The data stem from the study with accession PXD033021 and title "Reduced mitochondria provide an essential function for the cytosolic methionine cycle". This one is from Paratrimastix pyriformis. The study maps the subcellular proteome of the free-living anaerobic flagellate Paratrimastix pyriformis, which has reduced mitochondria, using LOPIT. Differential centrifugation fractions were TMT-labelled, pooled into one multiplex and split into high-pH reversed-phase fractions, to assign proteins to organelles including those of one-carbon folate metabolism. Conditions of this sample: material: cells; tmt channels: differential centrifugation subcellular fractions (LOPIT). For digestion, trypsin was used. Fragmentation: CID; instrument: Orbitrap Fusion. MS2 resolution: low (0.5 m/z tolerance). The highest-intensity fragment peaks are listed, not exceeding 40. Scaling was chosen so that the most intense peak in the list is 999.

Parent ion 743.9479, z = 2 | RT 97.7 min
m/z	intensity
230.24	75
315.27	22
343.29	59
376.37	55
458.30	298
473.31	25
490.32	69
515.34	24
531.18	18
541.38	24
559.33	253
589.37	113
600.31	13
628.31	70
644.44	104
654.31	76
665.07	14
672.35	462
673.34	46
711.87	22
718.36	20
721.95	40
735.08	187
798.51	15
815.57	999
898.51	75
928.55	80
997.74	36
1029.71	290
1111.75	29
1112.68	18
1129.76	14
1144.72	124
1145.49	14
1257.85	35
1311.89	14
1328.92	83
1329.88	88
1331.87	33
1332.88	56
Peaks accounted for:
376.37: y1
490.32: y2
589.37: y3
815.57: y5
928.55: y6
1029.71: y7
515.34: y7++
1144.72: y8
343.29: b1
458.30: b2
559.33: b3
672.35: b4
898.51: b6
997.74: b7
1111.75: b8
473.31: y2-NH3
798.51: y5-NH3
541.38: b3-H2O
654.31: b4-H2O
315.27: a1
644.44: a4
735.08: p-H2O++
673.34: b4 iso1
1112.68: b8 iso1
Best candidate: [TMT6plex]-IDTIPEVNK[TMT6plex]
Confidence: 99%
Other possibilities: none found
Mods: a TMT 6/10/11-plex tag on the N-terminus and a TMT 6/10/11-plex tag on K9; Molecular formula: C61[13C]8H117N13[15N]2O20; Monoisotopic mass: 1485.8808 Da; Backbone bonds with an ion: 7 of 8; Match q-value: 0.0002; Protein's organism: Paratrimastix pyriformis